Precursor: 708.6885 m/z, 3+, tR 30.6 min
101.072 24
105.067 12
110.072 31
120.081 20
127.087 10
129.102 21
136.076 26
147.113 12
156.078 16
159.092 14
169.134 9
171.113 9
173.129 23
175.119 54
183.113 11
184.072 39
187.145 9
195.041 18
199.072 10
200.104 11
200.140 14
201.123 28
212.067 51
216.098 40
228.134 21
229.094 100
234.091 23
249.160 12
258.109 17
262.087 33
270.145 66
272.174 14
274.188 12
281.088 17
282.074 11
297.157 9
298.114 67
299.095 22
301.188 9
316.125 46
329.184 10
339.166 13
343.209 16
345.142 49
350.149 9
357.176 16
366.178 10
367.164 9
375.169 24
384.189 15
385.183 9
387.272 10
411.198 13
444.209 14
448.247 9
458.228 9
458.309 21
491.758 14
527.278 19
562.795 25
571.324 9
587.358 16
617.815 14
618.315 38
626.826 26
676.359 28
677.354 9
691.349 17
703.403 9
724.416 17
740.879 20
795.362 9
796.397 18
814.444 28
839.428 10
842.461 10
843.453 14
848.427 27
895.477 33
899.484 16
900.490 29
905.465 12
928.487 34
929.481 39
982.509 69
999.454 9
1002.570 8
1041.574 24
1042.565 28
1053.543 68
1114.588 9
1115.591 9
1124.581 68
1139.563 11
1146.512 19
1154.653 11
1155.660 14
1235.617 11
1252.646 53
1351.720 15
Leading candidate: NNSLSQEVQAASGNHEALVR
Match probability: 99%
PTMs: none
Molecular formula: C86H142N30O33
Monoisotopic mass: 2123.0356 Da
Precursor error: +3.8 ppm
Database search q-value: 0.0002
What each peak is: imm. Q = 101.07, imm. H = 110.07, internal SL-28 = 173.13, y1 = 175.12, internal SL-18 = 183.11, internal QA = 200.10, internal VQ-28 = 200.14, internal SL = 201.12, b2-17 = 212.07, internal SQ = 216.10, internal VQ = 228.13, b2 = 229.09, internal QE = 258.11, y2 = 274.19, b3-18 = 298.11, b3-17 = 299.10, b3 = 316.13, internal LSQ = 329.18, internal QEV-18 = 339.17, internal SQE = 345.14, internal QEV = 357.18, y3 = 387.27, b4-18 = 411.20, internal SQEV = 444.21, y8(2+) = 448.25, internal LSQE = 458.23, y4 = 458.31, y9(2+) = 491.76, y10(2+) = 527.28, y11(2+) = 562.80, y5 = 587.36, y12-18(2+) = 617.82, y12-17(2+) = 618.32, y12(2+) = 626.83, y13(2+) = 676.36, y6 = 724.42, y14(2+) = 740.88, y15-17(2+) = 796.40, y16-18(2+) = 839.43, y16(2+) = 848.43, y8 = 895.48, y9 = 982.51, y10 = 1053.54, y11 = 1124.58, y12-17 = 1235.62, y12 = 1252.65, y13 = 1351.72

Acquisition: Peptides were generated by digestion with trypsin. Source instrument: Q Exactive.